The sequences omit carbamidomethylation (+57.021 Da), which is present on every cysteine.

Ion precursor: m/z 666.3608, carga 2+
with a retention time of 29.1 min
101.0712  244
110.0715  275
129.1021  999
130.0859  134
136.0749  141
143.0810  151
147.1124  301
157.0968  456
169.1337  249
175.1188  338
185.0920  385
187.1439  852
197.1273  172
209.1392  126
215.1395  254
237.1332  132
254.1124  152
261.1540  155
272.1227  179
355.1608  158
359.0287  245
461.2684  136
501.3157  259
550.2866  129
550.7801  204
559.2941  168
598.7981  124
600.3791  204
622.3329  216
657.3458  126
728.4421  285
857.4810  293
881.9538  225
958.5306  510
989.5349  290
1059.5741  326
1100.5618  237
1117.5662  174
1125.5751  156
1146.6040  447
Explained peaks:
147.1124,y1 +K
261.1540,y2 +N
461.2684,y4 +SI
989.5349,y9
1117.5662,y10 +Q
559.2941,y10²⁺
215.1395,b2 +TL
129.1021,y1-H2O
130.0859,y1-NH3
857.4810,y8-NH3
1100.5618,y10-NH3
550.2866,y10-H2O²⁺
550.7801,y10-NH3²⁺
197.1273,b2-H2O
187.1439,a2
657.3458,prec-H2O²⁺
101.0712,Q immonium
Call: TLQDDGKISINK (confidence 90%)
Chemical formula: C56H98N16O21
Matched intensity: 46%
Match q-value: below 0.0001
From protein: DNA replication licensing factor MCM4 (A0A7M7G9M3)
Location: 864-875
Measured neutral mass: 1330.707 Da
Order not shown by the fragments: T1-L2, D4-I8, S9-I10

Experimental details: The sample comes from Nasonia vitripennis. Proteolysis: trypsin. The mass spectrometer was Q Exactive HF.